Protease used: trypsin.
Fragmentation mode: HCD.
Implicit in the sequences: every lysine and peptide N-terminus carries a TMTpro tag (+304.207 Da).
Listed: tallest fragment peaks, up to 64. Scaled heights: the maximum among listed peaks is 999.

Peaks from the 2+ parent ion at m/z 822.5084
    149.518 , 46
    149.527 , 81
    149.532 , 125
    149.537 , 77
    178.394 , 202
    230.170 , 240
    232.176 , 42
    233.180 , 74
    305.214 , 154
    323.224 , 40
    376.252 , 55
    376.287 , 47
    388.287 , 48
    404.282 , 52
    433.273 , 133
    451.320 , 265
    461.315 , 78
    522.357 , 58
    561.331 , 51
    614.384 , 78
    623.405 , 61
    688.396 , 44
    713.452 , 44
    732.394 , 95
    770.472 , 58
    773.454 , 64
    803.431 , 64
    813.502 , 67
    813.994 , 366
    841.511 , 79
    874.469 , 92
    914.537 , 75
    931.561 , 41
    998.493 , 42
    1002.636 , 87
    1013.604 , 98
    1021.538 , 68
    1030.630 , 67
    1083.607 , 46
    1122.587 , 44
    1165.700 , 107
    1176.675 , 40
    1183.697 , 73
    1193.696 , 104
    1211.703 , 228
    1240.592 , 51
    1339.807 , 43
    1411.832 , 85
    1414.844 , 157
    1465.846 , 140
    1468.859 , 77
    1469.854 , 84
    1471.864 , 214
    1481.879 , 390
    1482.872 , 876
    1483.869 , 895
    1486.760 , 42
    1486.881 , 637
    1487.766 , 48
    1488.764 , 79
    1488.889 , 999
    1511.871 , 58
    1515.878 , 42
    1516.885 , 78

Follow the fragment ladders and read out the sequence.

Converting the precursor at m/z 822.5084 (2+) to neutral mass gives 1643.002 Da.

In the y series, reading runs from the C-terminus and begins at water plus a proton (19.018):
y1 451.320: +432.302 = K(+304.21)
y2 614.384: +163.064 = Y
y3 713.452: +99.068 = V
y4 841.511: +128.059 = Q
y ion 1183.697: +342.186 = a gap (could be R + W, in either order)
Subtract the last y ion from the whole peptide (MH+): 460.31 = R with the terminal +304.21

b ladder as read from the N-terminus, with a proton (1.007) as the base:
b1 461.315: +460.308 = R with the terminal +304.21
b ion 931.561: +470.246 = unidentified residues
b ion 1030.630: +99.069 = V
b ion 1193.696: +163.066 = Y
What is left from the last b ion to MH+ less water: 432.30 = K(+304.21)

The steps fix R[342.186 Da]QVYK, where a mass stands for residues that they leave open.

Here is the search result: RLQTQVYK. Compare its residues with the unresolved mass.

LQT accounts for the 342.186 gap (calc. 342.190).
Total: 1643.002 Da calculated, 1643.002 Da from the precursor.

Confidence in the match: high, 98%
Explained peaks: 305.214 intact tag | 451.320 y(1) | 461.315 b(1) | 614.384 y(2) | 713.452 y(3) | 813.502 p-H2O++ | 813.994 p-NH3++ | 841.511 y(4) | 914.537 b(5)-NH3 | 931.561 b(5) | 1002.636 a(6) | 1013.604 b(6)-NH3 | 1030.630 b(6) | 1165.700 a(7) | 1176.675 b(7)-NH3 | 1183.697 y(7) | 1193.696 b(7)